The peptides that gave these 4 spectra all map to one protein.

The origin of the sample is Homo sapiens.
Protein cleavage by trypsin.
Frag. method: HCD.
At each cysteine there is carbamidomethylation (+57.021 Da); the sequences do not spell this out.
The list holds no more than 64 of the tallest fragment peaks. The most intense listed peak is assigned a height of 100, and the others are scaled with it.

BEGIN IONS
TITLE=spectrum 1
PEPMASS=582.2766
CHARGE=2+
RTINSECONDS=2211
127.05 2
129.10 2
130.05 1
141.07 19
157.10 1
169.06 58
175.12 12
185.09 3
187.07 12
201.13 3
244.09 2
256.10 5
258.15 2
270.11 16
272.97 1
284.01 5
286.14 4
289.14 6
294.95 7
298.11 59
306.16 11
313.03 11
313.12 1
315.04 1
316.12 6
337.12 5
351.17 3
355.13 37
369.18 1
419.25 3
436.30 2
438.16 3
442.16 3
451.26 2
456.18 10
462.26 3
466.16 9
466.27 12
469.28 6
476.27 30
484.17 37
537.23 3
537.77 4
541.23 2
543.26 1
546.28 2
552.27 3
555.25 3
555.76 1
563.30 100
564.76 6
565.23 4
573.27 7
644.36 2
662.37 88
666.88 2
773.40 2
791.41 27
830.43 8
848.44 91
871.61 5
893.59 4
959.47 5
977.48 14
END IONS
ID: (+42.01)-SGEGEVSGLMR (prob. 0.99)
Fragment assignments: 563.30 [y5]; 848.44 [y8]; 662.37 [y6]; 298.11 [b3-H2O]; 169.06 [b2-H2O]; 355.13 [b4-H2O]; 484.17 [b5-H2O]; 476.27 [y4]; 791.41 [y7]; 977.48 [y9]; 187.07 [b2]; 175.12 [y1]; 306.16 [y2]; 830.43 [y8-H2O]; 573.27 [precursor-H2O++]; 289.14 [y2-NH3]; 316.12 [b3]; 959.47 [y9-H2O]; 286.14 [GEV internal]; 419.25 [y3]; 546.28 [y5-NH3]; 773.40 [y7-H2O]; 244.09 [GEG internal]; 644.36 [y6-H2O]; 258.15 [SGL internal]; 130.05 [b1]

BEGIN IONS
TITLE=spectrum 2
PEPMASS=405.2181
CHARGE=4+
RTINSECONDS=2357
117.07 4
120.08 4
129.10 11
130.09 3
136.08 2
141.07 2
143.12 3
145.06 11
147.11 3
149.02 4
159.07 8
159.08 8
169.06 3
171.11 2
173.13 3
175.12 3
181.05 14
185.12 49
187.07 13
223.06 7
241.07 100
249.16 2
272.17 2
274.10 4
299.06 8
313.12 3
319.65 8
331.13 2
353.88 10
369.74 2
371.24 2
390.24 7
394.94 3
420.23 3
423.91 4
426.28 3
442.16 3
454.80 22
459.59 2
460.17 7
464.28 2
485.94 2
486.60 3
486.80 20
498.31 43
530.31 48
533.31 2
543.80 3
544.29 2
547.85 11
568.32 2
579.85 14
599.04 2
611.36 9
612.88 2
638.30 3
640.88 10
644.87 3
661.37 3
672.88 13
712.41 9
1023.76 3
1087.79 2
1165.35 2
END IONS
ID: SGEGEVSGLM(+15.99)RKVPR (prob. 0.99)
Fragment assignments: 530.31 [y9++]; 498.31 [y9-CH4SO++]; 454.80 [y8-CH4SO++]; 486.80 [y8++]; 579.85 [y10++]; 672.88 [y12++]; 145.06 [b2]; 547.85 [y10-CH4SO++]; 353.88 [y9+++]; 640.88 [y12-CH4SO++]; 460.17 [b5]; 117.07 [a2]; 274.10 [b3]; 175.12 [y1]; 442.16 [b5-H2O]; 313.12 [b4-H2O]; 331.13 [b4]; 272.17 [y2]; 371.24 [y3]

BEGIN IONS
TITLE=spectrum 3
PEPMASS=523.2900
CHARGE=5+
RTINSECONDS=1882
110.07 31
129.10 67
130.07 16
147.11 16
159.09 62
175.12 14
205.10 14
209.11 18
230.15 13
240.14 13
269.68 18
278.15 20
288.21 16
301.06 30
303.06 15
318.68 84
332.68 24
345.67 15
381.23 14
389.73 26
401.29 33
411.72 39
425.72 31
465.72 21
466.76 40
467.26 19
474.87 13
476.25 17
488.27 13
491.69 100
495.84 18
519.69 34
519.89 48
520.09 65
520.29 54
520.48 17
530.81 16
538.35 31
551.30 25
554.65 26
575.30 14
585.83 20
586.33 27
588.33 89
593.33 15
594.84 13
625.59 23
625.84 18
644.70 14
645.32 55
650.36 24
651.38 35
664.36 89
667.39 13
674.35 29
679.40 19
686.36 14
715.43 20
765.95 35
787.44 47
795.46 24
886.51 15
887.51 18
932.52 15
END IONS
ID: LERQHWTMTKIQKHQEHILR (prob. 0.99)
Fragment assignments: 588.33 [y14+++]; 664.36 [b5]; 520.09 [precursor-NH3^5 isotope]; 159.09 [immonium W]; 520.29 [precursor-NH3^5 2nd isotope]; 519.89 [precursor-NH3^5]; 466.76 [y7++]; 651.38 [y10++]; 765.95 [y12++]; 519.69 [precursor-H2O^5]; 401.29 [y3]; 110.07 [immonium H]; 538.35 [y4]; 425.72 [b6++]; 586.33 [y9-NH3++]; 554.65 [y13+++]; 795.46 [y6]; 332.68 [b5++]; 650.36 [y15+++]; 715.43 [y11++]; 585.83 [y9-H2O++]; 269.68 [y4++]; 476.25 [b7++]; 520.48 [precursor-NH3^5 3rd isotope]; 288.21 [y2]; 530.81 [y8++]; 932.52 [y7]; 381.23 [b3-H2O]; 175.12 [y1]; 230.15 [TK internal]; 667.39 [y5]; 594.84 [y9++]; 474.87 [y18^5]

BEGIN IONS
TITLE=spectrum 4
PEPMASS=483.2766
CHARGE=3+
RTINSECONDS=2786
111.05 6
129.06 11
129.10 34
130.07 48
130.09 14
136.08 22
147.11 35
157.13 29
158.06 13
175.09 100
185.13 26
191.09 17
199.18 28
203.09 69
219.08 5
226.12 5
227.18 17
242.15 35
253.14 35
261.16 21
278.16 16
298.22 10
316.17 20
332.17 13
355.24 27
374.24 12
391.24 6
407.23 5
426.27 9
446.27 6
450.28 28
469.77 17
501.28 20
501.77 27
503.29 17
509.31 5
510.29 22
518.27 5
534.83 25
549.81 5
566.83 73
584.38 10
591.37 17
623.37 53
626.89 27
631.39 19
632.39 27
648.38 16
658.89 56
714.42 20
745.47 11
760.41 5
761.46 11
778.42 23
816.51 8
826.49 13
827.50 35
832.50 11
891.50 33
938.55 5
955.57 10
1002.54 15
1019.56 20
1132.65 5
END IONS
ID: MAILQIM(+15.99)KELNK (prob. 0.99)
Fragment assignments: 175.09 [a2]; 566.83 [y9++]; 203.09 [b2]; 658.89 [y11++]; 623.37 [y10++]; 242.15 [LQ internal]; 827.50 [y7-CH4SO]; 147.11 [y1]; 129.10 [y1-H2O]; 891.50 [y7]; 157.13 [AI-CO internal]; 199.18 [IL-CO internal]; 626.89 [y11-CH4SO++]; 501.77 [y8-NH3++]; 355.24 [ILQ internal]; 185.13 [AI internal]; 534.83 [y9-CH4SO++]; 778.42 [y6]; 510.29 [y8++]; 261.16 [y2]; 1019.56 [y8]; 316.17 [b3]; 501.28 [y8-H2O++]; 714.42 [y6-CH4SO]; 631.39 [y5]; 503.29 [y4]; 227.18 [IL internal]; 591.37 [y10-CH4SO++]; 1002.54 [y8-NH3]; 130.09 [y1-NH3]; 374.24 [y3]; 298.22 [AIL internal]; 955.57 [y8-CH4SO]; 426.27 [AILQ internal]; 1132.65 [y9]; 760.41 [y6-H2O]

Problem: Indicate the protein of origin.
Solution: Transcription intermediary factor 1-beta (TRIM28, Q13263).

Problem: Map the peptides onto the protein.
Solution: MAILQIMKELNK (297-308), LERQHWTMTKIQKHQEHILR (328-347), SGEGEVSGLMR (473-483), SGEGEVSGLMRKVPR (473-487).

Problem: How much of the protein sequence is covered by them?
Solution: Out of 835 residues, 47; that is 6%.